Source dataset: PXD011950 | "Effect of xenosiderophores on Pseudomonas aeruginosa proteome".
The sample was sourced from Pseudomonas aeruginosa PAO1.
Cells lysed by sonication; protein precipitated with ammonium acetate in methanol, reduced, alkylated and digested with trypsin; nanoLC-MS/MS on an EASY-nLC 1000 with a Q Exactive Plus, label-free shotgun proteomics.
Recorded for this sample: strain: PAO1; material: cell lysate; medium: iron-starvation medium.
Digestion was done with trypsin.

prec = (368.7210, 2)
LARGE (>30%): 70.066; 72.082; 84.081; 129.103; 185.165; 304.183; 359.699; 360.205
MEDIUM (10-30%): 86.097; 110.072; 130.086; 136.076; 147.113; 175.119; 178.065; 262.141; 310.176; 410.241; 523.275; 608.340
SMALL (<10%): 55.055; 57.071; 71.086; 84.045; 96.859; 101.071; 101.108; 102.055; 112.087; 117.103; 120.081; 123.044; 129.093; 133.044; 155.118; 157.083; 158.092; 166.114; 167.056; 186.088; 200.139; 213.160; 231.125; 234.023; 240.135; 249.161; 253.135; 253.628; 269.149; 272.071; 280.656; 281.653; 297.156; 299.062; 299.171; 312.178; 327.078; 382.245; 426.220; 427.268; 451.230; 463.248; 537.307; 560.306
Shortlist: not identified
Observed mass: 735.427 Da